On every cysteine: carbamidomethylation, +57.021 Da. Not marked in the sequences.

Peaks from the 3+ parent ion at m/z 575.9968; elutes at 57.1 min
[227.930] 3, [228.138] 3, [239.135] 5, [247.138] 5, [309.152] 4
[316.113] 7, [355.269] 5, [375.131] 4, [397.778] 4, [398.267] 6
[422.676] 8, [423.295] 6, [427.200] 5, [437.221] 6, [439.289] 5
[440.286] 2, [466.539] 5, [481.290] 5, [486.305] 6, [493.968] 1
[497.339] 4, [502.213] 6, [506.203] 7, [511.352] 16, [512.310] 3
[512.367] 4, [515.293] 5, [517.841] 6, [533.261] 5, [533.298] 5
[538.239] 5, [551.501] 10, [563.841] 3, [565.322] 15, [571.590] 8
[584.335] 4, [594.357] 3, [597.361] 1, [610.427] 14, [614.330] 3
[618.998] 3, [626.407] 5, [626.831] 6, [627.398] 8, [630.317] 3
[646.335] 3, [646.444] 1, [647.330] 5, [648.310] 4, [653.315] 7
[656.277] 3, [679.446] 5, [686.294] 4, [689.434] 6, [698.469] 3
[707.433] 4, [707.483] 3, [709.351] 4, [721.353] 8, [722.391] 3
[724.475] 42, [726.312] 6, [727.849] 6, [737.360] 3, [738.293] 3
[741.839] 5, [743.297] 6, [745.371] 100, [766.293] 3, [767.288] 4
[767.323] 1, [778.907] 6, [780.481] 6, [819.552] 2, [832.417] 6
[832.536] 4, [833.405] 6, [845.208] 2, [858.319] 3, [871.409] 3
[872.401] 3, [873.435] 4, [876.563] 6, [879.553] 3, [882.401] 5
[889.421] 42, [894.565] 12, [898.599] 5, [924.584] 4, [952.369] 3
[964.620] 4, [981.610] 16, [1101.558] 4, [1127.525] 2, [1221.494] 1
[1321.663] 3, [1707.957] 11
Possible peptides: {"KGVLLVNLGSPDSPTTK": "confident, 99%"}
PTMs: none
Formula: C76H132N20O25
Theoretical neutral mass: 1724.9672 Da
Precursor error: +0.8 ppm
Intensity explained: 44%
Cleavages seen: 8 of 16
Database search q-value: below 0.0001
Order not shown by the fragments: K1-L5, S13-K17
Matched peaks: 745.371 -> y7 | 724.475 -> b7 | 889.421 -> y9 | 511.352 -> b5 | 981.610 -> b10 | 610.427 -> b6 | 894.565 -> b9 | 876.563 -> b9-18 | 832.417 -> y8 | 515.293 -> y5-18 | 533.298 -> y5 | 648.310 -> y6 | 707.433 -> b7-17 | 630.317 -> y6-18 | 872.401 -> y9-17 | 871.409 -> y9-18 | 440.286 -> int(LLVN) | 819.552 -> b8-18

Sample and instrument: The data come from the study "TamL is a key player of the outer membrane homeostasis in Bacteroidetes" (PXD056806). Biological source: Flavobacterium johnsoniae. Recorded for this sample: medium: CYE medium. enzyme=trypsin. Data acquired on timsTOF Pro.